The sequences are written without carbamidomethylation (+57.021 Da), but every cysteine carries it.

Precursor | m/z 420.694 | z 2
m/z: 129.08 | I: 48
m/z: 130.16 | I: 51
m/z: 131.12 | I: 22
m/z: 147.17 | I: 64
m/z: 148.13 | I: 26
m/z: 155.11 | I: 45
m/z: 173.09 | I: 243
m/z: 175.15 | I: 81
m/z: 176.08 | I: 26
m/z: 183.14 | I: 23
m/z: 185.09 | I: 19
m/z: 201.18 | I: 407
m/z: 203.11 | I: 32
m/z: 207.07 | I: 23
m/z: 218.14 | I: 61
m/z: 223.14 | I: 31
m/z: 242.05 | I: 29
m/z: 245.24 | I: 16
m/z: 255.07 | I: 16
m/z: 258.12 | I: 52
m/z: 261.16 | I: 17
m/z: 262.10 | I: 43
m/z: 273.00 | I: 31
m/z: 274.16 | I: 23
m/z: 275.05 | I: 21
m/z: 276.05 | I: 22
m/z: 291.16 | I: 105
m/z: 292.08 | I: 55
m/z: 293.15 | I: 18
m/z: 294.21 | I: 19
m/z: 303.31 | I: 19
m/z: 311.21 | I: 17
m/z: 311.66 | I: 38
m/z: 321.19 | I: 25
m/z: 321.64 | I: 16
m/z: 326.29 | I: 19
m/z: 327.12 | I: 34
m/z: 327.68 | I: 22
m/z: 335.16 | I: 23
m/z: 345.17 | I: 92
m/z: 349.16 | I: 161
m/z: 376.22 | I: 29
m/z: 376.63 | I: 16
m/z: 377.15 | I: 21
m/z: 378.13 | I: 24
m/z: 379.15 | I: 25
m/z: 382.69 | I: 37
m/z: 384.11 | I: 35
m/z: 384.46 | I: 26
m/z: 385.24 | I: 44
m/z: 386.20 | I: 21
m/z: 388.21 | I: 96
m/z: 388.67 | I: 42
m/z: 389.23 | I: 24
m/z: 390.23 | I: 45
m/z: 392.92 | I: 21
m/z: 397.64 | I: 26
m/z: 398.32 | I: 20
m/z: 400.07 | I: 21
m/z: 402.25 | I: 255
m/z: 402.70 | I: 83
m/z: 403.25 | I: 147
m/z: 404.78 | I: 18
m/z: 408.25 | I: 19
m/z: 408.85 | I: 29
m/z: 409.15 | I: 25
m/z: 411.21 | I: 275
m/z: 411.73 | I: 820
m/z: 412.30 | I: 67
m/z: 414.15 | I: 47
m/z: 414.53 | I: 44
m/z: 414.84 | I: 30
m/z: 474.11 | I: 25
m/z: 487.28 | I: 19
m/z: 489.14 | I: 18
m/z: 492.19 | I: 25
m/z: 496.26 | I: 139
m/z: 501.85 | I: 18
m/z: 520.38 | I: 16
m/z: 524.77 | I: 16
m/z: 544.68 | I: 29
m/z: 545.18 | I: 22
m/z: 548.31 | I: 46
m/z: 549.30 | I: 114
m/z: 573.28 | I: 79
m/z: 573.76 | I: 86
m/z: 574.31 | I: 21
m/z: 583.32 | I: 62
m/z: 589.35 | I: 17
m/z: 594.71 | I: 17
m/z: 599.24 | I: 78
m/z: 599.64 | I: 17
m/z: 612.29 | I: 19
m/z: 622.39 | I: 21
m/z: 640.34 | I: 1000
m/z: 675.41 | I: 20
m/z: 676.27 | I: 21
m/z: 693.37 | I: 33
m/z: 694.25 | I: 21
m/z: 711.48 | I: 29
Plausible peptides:
* AEGSFSSR (almost certain)
Theoretical neutral mass: 839.3773 Da; Matched intensity: 48%; Bonds covered: 6 of 7; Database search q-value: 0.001; Protein's organism: Prymnesium parvum; Precursor neutral mass: 839.373 Da; Order taken from the database: A1-E2
Assigned peaks: {"y1": 175.15, "y2": 262.10, "y3": 349.16, "y4": 496.26, "y5": 583.32, "y6": 640.34, "b2": 201.18, "b3": 258.12, "b4": 345.17, "b5": 492.19, "b2-H2O": 183.14, "b4-H2O": 327.12, "a2": 173.09, "p-H2O 2+": 411.73}

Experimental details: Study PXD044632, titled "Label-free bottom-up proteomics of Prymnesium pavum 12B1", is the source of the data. Biological source: Prymnesium parvum. Conditions of this sample: strain: 12B1; material: lyophilized cell pellet; extract: tryptic peptides (urea/SDS lysate). Digested with trypsin. MS instrument: Orbitrap Fusion | fragmentation: CID. Fragment tolerance: 0.5 m/z.